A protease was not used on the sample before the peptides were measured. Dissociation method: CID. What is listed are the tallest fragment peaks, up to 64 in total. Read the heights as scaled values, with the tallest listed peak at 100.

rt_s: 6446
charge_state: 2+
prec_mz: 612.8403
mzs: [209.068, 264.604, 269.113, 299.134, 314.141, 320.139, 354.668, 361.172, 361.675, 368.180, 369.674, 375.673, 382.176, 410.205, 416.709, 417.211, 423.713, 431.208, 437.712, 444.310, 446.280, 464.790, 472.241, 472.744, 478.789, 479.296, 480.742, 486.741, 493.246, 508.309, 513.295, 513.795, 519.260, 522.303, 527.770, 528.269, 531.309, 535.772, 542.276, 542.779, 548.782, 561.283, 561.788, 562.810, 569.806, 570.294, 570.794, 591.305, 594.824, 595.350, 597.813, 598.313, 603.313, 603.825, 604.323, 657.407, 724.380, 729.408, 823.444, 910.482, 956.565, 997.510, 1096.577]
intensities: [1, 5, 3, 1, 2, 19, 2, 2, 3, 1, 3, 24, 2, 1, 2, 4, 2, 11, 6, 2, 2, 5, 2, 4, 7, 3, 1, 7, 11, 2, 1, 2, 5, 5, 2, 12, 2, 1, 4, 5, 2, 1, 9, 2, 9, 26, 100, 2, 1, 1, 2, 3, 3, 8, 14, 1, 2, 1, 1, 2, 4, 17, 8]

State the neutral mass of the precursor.
The neutral mass is 1223.666 Da, from (m/z − 1.00728) × 2.

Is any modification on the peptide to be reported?
No, none.

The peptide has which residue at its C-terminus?
Y, that is, tyrosine.

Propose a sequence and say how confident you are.
KVSSVRWISY
Reliability: 99%

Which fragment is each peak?
y2 at 269.11; b8^2 at 478.79; b9-H2O^2 at 513.30; b9-NH3^2 at 513.80; b9^2 at 522.30; prec-NH3^2 at 604.32; b6 at 657.41; y5 at 724.38; y6 at 823.44; y7 at 910.48; b8 at 956.57; y8 at 997.51; y9 at 1096.58

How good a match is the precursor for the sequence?
The theoretical m/z is 612.8404, which gives an error of -0.2 ppm.

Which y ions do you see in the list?
y2, y5, y6, y7, y8 and y9.